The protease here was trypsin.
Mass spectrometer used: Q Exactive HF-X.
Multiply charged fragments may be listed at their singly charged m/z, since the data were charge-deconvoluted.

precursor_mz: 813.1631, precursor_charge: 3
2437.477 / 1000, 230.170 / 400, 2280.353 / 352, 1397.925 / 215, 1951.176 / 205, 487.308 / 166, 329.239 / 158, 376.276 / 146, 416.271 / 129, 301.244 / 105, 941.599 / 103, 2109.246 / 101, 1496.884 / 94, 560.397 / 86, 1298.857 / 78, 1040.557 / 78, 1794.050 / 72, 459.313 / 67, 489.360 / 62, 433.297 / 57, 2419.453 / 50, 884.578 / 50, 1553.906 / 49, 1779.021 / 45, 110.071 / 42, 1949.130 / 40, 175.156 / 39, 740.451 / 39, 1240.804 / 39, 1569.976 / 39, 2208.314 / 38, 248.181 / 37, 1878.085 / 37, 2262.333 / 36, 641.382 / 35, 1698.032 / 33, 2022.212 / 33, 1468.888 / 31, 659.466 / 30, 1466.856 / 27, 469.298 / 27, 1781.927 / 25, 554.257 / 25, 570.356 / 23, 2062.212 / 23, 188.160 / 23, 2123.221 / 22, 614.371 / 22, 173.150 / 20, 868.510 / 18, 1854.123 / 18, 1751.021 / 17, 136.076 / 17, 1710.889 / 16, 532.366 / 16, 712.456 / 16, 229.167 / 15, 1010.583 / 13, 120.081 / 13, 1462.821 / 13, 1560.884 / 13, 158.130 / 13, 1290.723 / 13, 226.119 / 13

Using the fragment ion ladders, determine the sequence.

The neutral mass calculated from the precursor m/z 813.1631 and charge 3+ is 2436.467 Da.

y series, C-terminal end first, starting from the mass of water plus a proton (19.018):
y1 376.276: +357.258 = K(+229.16)
y2 489.360: +113.084 = L/I
y3 560.397: +71.037 = A
y4 659.466: +99.069 = V
y6 884.578: +225.112 = perhaps P + Q (order unknown)
y7 941.599: +57.021 = G
y8 1298.857: +357.258 = K(+229.16)
y9 1397.925: +99.068 = V
y11 1569.976: +172.051 = perhaps D + G (order unknown)
y12 1698.032: +128.056 = Q
y? 1854.123: +156.091 = perhaps R, or G + V (order unknown)
y? 1951.176: +97.053 = P
y? 2022.212: +71.036 = A
y? 2109.246: +87.034 = S
Between the last y ion and the whole peptide (MH+): 328.23 = V with the terminal +229.16

b series, read from the N-terminus, beginning at a proton (1.007):
b1 329.239: +328.232 = V with the terminal +229.16
b2 416.271: +87.032 = S
b3 487.308: +71.037 = A
b5 641.382: +154.074 = perhaps G + P (order unknown)
b6 740.451: +99.069 = V
b7 868.510: +128.059 = Q
b9 1040.557: +172.047 = perhaps D + G (order unknown)
b11 1496.884: +456.327 = perhaps K(+229.16) + V (order unknown)
b12 1553.906: +57.022 = G
b14 1779.021: +225.115 = perhaps P + Q (order unknown)
b15 1878.085: +99.064 = V
b16 1949.130: +71.045 = A
b17 2062.212: +113.082 = L/I
From: last b ion; to: whole peptide (MH+ - H2O); difference: 357.25 = K(+229.16)

Between the cleavages of b 641.382 and y 1854.123, by the precursor mass: 57.02 = G

Combined: [TMT6plex]-VSAPGVQ[172.047 Da]VK[TMT6plex]G[225.115 Da]VALK[TMT6plex]. These steps give only the mass of each gap. Mass does not tell L from I, so L stands for either.

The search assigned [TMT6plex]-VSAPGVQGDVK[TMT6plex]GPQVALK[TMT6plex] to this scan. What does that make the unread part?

172.047: GD, 172.048 by calculation
225.115: PQ, 225.111 by calculation
Total: 2436.467 Da calculated, 2436.467 Da from the precursor.

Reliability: 99%
Peak identities: 226.119 is internal-PQ, 230.170 is intact tag, 301.244 is a1+, 329.239 is b1+, 376.276 is y1+, 416.271 is b2+, 459.313 is a3+, 469.298 is b3-H2O+, 487.308 is b3+, 489.360 is y2+, 554.257 is internal-PGVQGD, 560.397 is y3+, 641.382 is b5+, 659.466 is y4+, 712.456 is a6+, 740.451 is b6+, 868.510 is b7+, 884.578 is y6+, 941.599 is y7+, 1040.557 is b9+, 1298.857 is y8+, 1397.925 is y9+, 1468.888 is a11+, 1496.884 is b11+, 1553.906 is b12+, 1569.976 is y11+, 1698.032 is y12+, 1751.021 is a14+, 1779.021 is b14+, 1854.123 is y14+, 1878.085 is b15+, 1949.130 is b16+, 1951.176 is y15+, 2022.212 is y16+, 2062.212 is b17+, 2109.246 is y17+, 2437.477 is precursor+